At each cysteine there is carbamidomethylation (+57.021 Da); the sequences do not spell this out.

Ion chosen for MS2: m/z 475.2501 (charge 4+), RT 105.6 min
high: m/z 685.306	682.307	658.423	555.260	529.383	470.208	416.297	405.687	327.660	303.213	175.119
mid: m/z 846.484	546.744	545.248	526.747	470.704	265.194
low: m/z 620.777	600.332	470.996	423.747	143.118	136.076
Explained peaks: y(1) = 175.119; y(2) = 303.213; y(3) = 416.297; y(4) = 529.383; y(4)++ = 265.194; y(5) = 658.423; y(7) = 846.484; y(7)++ = 423.747; b(5) = 545.248; b(6) = 682.307; b(7)++ = 405.687; b(8)++ = 470.208; b(9)++ = 526.747; b(10)++ = 555.260; b(11)++ = 620.777; b(12)++ = 685.306; y(10)-NH3++ = 600.332; b(10)-NH3++ = 546.744; prec-NH3++++ = 470.996
Best candidate: GREMAHQELGMELLKR
Estimated confidence: almost certain, 99%
Chemical formula: C79H136N26O24S2; Calculated monoisotopic mass: 1896.9662 Da; Matched intensity: 91%; Bonds covered: 11 of 15; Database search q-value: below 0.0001; Protein match: Translation initiation factor IF-3 (infC, Q88K26); Species: Pseudomonas putida; Order not fixed by the main ion series: G1-A5

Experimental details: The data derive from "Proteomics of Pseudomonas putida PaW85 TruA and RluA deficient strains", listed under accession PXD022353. Species sampled: Pseudomonas putida KT2440. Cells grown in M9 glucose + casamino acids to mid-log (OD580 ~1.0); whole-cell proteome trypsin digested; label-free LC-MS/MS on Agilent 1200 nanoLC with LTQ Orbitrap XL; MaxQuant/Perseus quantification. Experimental condition: strain: PaW85 (KT2440 isogenic); material: whole cells; genotype: rluA deletion; medium: M9 glucose + casamino acids; time: mid-log phase. The proteins underwent trypsin digestion. MS used: LTQ Orbitrap XL.